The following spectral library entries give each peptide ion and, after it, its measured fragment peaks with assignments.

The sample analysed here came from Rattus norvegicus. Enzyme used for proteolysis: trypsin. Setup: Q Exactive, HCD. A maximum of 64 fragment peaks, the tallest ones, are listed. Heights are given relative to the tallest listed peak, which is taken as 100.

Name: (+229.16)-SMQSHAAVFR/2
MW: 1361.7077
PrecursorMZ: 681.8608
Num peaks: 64
110.072 28 Imm-H
112.087 6 Imm-R-NH3
116.071 6
120.081 7 Imm-F
158.092 11 y1-NH3
173.149 7
175.119 62 y1
175.156 4
186.153 7
188.160 5
190.097 7
209.104 4 int(HA)
225.098 5 int(SH)
230.170 45 whole tag
289.208 12 a1
296.136 5 int(SHA)
305.161 15 y2-NH3
317.202 28 b1
322.187 9 y2
352.198 9
367.172 5 int(SHAA)
377.697 5
379.208 4 int(HAAV)
386.702 42
391.694 17 b5-H2O^2
400.700 75 b5^2
420.247 8 a2
421.255 4 y3
422.220 10
427.211 6 b6-H2O^2
436.218 100 b6^2
448.243 16 b2
457.738 7
471.737 91 b7^2
492.293 9 y4
507.274 10
521.271 19 b8^2
548.307 7 a3
563.330 15 y5
576.301 20 b3
635.339 7 a4
645.322 5 b4-H2O
663.332 32 b4
666.854 4
672.856 12 precursor-H2O^2
673.350 14 precursor-NH3^2
700.389 11 y6
772.396 10 a5
787.419 17 y7
800.391 19 b5
871.427 17 b6
886.418 4
898.454 4 y8-NH3
915.478 13 y8
942.465 24 b7
1041.533 14 b8
1046.518 17 y9
1133.551 23
1188.576 8
1190.580 9
1204.589 12
1205.589 50
1207.598 54
1208.596 69
Match probability: 0.99